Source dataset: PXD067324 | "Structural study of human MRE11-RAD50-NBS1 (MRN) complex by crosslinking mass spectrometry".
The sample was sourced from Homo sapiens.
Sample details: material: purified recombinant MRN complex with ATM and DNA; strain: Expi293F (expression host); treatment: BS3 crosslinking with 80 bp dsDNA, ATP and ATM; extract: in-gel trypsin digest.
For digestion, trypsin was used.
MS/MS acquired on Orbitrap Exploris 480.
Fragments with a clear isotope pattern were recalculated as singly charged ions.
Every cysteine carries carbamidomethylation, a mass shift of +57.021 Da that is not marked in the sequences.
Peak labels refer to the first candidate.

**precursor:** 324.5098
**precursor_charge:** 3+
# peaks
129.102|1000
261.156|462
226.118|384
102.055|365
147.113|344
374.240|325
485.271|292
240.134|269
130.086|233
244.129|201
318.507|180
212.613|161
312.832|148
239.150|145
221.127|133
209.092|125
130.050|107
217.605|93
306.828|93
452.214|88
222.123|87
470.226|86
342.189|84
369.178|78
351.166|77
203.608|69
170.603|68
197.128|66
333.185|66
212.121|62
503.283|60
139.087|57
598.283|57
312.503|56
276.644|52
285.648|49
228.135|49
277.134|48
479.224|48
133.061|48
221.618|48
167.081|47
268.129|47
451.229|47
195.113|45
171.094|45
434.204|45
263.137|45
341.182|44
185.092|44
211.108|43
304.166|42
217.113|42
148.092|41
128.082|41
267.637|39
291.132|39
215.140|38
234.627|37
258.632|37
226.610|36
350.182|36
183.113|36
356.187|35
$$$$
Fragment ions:
| m/z | ion |
|---|---|
| 147.113 | y1 |
| 261.156 | y2 |
| 374.240 | y3 |
| 503.283 | y4 |
| 598.283 | b5 |
| 356.187 | b6(2+) |
| 129.102 | y1-H2O |
| 130.086 | y1-NH3 |
| 244.129 | y2-NH3 |
| 485.271 | y4-H2O |
| 239.150 | b2-H2O |
| 240.134 | b2-NH3 |
| 350.182 | b3-H2O |
| 351.166 | b3-NH3 |
| 451.229 | b4-H2O |
| 452.214 | b4-NH3 |
| 226.118 | b4-H2O(2+) |
| 226.610 | b4-NH3(2+) |
| 291.132 | b5-NH3(2+) |
| 318.507 | prec-H2O(3+) |
| 228.135 | internal LN |
| 341.182 | internal KE(-h2o)T |
| 470.226 | internal KE(-h2o)TE |
| 102.055 | Imm-E |
Possible sequences:
1. QKE(-h2o)TELNK, 75%
2. QKET(-h2o)ELNK, 15%
Protein match: DNA repair protein RAD50 (RAD50, Q92878); Residues: 975-982; Species: Homo sapiens; Measured neutral mass: 970.508 Da